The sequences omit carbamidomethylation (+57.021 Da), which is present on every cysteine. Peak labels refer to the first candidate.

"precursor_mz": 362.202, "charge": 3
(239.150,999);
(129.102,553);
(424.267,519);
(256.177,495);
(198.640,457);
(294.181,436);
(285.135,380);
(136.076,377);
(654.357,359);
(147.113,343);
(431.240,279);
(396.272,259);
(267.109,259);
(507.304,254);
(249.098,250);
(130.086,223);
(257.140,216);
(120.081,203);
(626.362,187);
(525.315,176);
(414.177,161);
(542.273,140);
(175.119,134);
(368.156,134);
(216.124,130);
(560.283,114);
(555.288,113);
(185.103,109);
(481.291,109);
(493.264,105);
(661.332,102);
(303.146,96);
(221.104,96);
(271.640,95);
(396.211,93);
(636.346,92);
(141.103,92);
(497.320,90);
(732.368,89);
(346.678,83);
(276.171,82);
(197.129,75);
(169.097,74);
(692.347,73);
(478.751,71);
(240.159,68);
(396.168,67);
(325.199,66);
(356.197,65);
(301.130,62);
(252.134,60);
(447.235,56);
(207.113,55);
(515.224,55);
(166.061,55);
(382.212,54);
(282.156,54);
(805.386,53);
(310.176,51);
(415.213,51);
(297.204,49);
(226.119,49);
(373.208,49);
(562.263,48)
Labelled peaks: 239.150 [b2-17] | 129.102 [y1-18] | 424.267 [b4] | 256.177 [b2] | 294.181 [y2] | 285.135 [int(HF)] | 654.357 [b6] | 147.113 [y1] | 431.240 [y3] | 396.272 [a4] | 267.109 [int(EH)] | 507.304 [b5-18] | 249.098 [int(EH-18)] | 130.086 [y1-17] | 257.140 [int(HF-28)] | 120.081 [b2-17(2+)] | 626.362 [a6] | 525.315 [b5] | 414.177 [int(EHF)] | 542.273 [y4-18] | 368.156 [int(TEH)] | 216.124 [y3(2+)] | 560.283 [y4] | 493.264 [y8(2+)] | 661.332 [y5] | 271.640 [y4-18(2+)] | 396.211 [b7(2+)] | 636.346 [b6-18] | 141.103 [int(PA-28)] | 497.320 [a5] | 732.368 [y6] | 276.171 [y2-18] | 169.097 [int(PA)] | 396.168 [int(EHF-18)] | 325.199 [int(RPA)] | 356.197 [precursor-18(3+)] | 515.224 [int(TEHF)] | 415.213 [y7(2+)]
Proposed peptides:
  VRPATEHFK	99%
Modifications: none
Molecular formula: C49H77N15O13
Share of listed intensity explained: 76%
Species: Homo sapiens
Neutral mass: 1083.584 Da

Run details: The sample was sourced from Homo sapiens. The proteins underwent trypsin digestion. The method of fragmentation was HCD.